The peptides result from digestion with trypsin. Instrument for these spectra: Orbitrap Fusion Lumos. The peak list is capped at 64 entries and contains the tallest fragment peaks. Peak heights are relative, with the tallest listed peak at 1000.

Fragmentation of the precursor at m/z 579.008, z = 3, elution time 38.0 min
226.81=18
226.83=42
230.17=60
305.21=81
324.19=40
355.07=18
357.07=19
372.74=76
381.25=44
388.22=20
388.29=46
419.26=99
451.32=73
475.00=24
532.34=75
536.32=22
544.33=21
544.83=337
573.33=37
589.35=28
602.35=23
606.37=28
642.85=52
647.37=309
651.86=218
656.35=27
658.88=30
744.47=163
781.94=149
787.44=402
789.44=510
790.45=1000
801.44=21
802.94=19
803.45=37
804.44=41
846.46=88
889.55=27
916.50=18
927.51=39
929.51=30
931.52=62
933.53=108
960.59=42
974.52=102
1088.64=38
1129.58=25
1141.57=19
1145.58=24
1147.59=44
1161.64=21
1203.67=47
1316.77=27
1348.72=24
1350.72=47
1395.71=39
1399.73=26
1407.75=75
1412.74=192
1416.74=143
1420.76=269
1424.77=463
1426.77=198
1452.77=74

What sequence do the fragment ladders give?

The precursor's neutral mass is 1734.002 Da, given m/z 579.008 and charge 3+.

y ladder from the C-terminus, baseline water + proton = 19.018:
y1 451.32: +432.30 = K(+304.21)
y(n) 889.55: +438.23 = a stretch of undetermined residues
y(n) 960.59: +71.04 = A
y(n) 1088.64: +128.05 = Q
y(n) 1203.67: +115.03 = D
Last y ion to whole peptide (MH+): 531.34 = tentatively A + R, or L/I + N, or Q + V, after taking off the terminal +304.21, order unknown

From a start of one proton (1.007), the b ions read from the N-terminal end:
b1 419.26: +418.25 = N with the terminal +304.21
b2 532.34: +113.08 = L/I
b3 647.37: +115.03 = D
b5 846.46: +199.09 = tentatively A + Q, order unknown
b6 974.52: +128.06 = Q

Given the precursor mass, the b ion at 974.52 and the y ion at 451.32 break bonds that are 310.18 apart: a stretch of undetermined residues

What the steps support is (tmtpro)-NLDQAQ<gap 310.18>K(tmtpro); they leave the rest open. Read L as L or I.

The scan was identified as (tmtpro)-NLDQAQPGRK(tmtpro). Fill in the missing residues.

PGR accounts for the 310.18 gap (calc. 310.175).
Its calculated mass is 1734.003 Da, and the precursor gives 1734.002.

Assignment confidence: very strong
Peak assignments:
m/z 305.21: tag ion
m/z 372.74: y4-NH3++
m/z 381.25: y4++
m/z 419.26: b1
m/z 451.32: y1
m/z 532.34: b2
m/z 536.32: y7-NH3++
m/z 544.83: y7++
m/z 573.33: prec-NH3+++
m/z 602.35: y8++
m/z 642.85: b9++
m/z 647.37: b3
m/z 658.88: y9++
m/z 744.47: y4-NH3
m/z 846.46: b5
m/z 889.55: y5
m/z 960.59: y6
m/z 974.52: b6
m/z 1088.64: y7
m/z 1203.67: y8